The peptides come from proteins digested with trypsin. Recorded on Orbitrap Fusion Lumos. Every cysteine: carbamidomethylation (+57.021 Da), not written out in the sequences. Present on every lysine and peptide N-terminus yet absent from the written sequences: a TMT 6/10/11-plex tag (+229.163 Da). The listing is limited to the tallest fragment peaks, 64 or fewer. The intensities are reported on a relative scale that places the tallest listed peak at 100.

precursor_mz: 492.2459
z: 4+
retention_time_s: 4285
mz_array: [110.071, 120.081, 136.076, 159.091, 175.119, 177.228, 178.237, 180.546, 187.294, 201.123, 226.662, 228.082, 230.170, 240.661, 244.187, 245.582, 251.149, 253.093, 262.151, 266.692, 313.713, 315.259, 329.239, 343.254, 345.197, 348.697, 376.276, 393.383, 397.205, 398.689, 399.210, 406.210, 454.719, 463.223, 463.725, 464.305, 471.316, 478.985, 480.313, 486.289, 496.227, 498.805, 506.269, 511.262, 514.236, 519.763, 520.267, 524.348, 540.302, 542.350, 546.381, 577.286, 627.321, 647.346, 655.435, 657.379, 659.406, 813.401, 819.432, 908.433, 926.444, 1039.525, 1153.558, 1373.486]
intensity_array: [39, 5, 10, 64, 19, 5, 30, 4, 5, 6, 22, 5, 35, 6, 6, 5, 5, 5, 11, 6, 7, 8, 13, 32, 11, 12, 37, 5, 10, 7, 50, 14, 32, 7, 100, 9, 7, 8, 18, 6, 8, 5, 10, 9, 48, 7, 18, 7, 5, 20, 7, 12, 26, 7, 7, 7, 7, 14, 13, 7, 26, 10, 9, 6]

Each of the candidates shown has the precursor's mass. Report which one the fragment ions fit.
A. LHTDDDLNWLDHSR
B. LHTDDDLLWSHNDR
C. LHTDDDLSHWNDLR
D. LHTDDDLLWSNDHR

LHTDDDLNWLDHSR, listed as A.

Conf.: 0.99
Peak assignments: b6++ (463.725), imm W (159.091), y3 (399.210), y4 (514.236), imm H (110.071), tag ion (230.170), b6-H2O++ (454.719), b1 (343.254), y5 (627.321), b6 (926.444), y1 (175.119), b7++ (520.267), b2 (480.313), b5++ (406.210), y6 (813.401), b8++ (577.286), b4++ (348.697), y2 (262.151), b5-H2O++ (397.205), b7 (1039.525), b8 (1153.558), b7-H2O++ (511.262), a1 (315.259), y12+++ (496.227), y6-NH3++ (398.689), b6-H2O (908.433), b2++ (240.661), internal DH (253.093)